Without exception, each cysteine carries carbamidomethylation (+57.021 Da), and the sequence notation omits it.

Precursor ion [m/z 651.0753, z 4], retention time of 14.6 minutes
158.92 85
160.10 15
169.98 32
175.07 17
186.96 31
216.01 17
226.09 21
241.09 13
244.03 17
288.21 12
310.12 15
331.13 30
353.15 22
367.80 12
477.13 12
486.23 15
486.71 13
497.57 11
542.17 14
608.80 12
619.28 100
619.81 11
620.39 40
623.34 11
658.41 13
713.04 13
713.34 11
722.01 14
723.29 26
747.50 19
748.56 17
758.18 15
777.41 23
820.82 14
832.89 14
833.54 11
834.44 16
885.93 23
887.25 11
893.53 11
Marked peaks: 158.92 (imm W); 175.07 (y1+); 288.21 (y2+); 310.12 (y5++); 331.13 (b3+); 486.23 (y8++); 619.28 (y5+); 722.01 (y12++); 747.50 (y6+); 833.54 (y14-H2O++); 834.44 (y7+); 885.93 (y15++)
First choice: SGWEENKSLQQVDEHSKPPHLR
Est. probability: 0.99
Modified residues: none; Calculated mass: 2600.2732 Da; Cleavages seen: 9 of 21; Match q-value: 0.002; Organism: Homo sapiens; Stretches of unproven order: S1-W3, E4-K7, S8-Q10, Q11-E14, P18-H20

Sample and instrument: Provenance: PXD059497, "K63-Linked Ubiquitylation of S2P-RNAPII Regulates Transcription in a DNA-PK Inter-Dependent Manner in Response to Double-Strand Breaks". The sample material stems from Homo sapiens. Experimental condition: strain: U2OS; material: cell lysate immunoprecipitate; treatment: neocarzinostatin; time: 30 min; antibody: S2P-RNAPII; extract: immunoprecipitation, on-bead digestion. Enzyme used for proteolysis: trypsin. Spectra were acquired by HCD fragmentation; the instrument was Orbitrap Fusion Lumos. Fragment tolerance: 0.5 m/z.